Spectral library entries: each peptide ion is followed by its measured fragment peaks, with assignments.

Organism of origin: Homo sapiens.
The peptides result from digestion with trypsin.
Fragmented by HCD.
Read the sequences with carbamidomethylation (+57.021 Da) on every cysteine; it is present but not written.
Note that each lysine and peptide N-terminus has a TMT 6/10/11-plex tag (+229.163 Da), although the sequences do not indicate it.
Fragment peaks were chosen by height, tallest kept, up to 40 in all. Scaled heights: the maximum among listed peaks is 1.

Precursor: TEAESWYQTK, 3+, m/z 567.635
101.072 / 0.04 <immonium Q>
102.055 / 0.03 <immonium E>
119.049 / 0.09
120.081 / 0.05
132.081 / 0.16
136.076 / 1.00 <immonium Y>
140.071 / 0.05
159.092 / 0.95 <immonium W>
160.076 / 0.03
170.060 / 0.07
173.150 / 0.06
175.119 / 0.06
181.098 / 0.10
187.087 / 0.08
188.160 / 0.05
230.170 / 0.49 <intact tag>
245.077 / 0.07
246.124 / 0.03
303.223 / 0.05 <a1>
331.217 / 0.10 <b1>
376.276 / 0.37 <y1>
432.265 / 0.06 <a2>
460.260 / 0.29 <b2>
472.298 / 0.05
477.323 / 0.32 <y2>
487.308 / 0.04
503.302 / 0.05 <a3>
531.298 / 0.17 <b3>
587.373 / 0.04 <y3-H2O>
588.356 / 0.13 <y3-NH3>
605.380 / 0.13 <y3>
632.344 / 0.11 <a4>
660.340 / 0.43 <b4>
662.364 / 0.04
719.376 / 0.10 <a5>
729.363 / 0.16 <b5-H2O>
747.372 / 0.29 <b5>
768.445 / 0.05 <y4>
804.392 / 0.03
905.453 / 0.06
Posterior probability: 99%